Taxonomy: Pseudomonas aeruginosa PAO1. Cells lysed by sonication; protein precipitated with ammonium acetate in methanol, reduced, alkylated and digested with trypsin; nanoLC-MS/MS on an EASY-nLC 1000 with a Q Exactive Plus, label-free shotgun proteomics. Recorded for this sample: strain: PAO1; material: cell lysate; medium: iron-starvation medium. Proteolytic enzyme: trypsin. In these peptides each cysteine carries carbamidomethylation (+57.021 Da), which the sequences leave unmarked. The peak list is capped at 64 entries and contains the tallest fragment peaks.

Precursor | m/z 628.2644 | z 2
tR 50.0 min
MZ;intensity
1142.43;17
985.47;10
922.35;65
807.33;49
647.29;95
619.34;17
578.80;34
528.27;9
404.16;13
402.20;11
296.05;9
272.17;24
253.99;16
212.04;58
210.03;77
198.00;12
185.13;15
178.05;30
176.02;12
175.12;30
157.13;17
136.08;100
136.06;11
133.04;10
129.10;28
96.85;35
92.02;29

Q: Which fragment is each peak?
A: 133.04 Imm-C(cam) | 136.08 Imm-Y | 175.12 y1 | 404.16 y6^2 | 647.29 y5 | 807.33 y6 | 922.35 y7 | 1142.43 y9

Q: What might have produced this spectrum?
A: LGYDCPQSCR
Confidence in the match: 0.99

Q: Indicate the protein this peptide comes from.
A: Probable aromatic hydrocarbon reductase (PA5236, Q9HTV4), residues 27 to 36.

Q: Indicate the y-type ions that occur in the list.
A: y1, y5, y6, y7 and y9.

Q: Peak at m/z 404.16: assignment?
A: m/z: 404.16 | Ion: y6^2 | Description: the last 6 residues (CPQSCR), charge 2+